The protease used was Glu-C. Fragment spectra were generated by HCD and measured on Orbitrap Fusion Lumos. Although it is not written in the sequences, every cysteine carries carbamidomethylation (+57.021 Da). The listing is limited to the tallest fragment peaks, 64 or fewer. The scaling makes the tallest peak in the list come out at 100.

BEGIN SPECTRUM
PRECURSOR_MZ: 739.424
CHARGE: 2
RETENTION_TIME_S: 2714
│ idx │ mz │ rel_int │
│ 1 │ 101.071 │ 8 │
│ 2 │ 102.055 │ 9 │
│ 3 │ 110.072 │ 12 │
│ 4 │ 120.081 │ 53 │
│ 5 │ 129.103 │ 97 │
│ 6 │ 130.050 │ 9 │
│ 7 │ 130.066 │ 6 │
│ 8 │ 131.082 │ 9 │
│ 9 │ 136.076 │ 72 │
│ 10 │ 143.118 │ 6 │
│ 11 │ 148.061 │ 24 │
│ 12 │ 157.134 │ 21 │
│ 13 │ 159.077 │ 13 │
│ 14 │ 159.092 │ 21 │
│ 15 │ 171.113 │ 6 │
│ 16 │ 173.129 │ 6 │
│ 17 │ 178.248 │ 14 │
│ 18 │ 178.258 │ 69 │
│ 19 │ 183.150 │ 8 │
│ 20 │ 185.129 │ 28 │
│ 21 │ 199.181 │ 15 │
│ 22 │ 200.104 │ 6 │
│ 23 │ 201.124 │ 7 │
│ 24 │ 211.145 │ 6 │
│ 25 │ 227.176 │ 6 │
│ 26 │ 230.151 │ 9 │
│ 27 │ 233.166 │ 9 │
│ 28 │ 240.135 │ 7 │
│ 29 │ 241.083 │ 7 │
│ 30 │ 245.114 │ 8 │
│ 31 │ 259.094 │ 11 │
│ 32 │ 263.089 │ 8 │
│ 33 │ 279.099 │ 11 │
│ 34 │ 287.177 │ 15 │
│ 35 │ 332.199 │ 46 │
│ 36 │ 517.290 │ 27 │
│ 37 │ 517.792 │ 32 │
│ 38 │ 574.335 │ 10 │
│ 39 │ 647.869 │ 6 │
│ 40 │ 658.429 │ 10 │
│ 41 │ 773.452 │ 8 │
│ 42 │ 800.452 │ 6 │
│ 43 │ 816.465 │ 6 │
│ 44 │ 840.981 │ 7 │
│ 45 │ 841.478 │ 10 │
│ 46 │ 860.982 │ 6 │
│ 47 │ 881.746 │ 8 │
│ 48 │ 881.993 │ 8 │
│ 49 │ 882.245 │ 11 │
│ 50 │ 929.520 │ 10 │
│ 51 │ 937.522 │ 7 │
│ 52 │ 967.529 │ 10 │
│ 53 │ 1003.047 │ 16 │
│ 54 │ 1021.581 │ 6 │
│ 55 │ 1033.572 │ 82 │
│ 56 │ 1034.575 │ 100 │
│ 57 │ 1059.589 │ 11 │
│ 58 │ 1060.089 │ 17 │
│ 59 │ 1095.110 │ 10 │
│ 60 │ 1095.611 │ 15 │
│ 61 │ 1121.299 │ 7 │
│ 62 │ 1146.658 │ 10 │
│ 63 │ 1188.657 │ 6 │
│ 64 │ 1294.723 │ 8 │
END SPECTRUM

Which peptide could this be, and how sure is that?
ALFLPYDLKRLE
Probability correct: 99%
Next best: n/a

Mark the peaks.
- 148.061: y1
- 658.429: y5
- 773.452: y6
- 1033.572: y8
- 517.290: y8^2+
- 1146.658: y9
- 185.129: b2
- 332.199: b3
- 130.050: y1-18
- 157.134: a2
- 102.055: immonium E
- 120.081: immonium F
- 136.076: immonium Y
- 517.792: y8^2+ isotope
- 1034.575: y8 isotope

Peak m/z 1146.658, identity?
Assignment for m/z 1146.658: y9, i.e. the last 9 residues (LPYDLKRLE), charge 1+.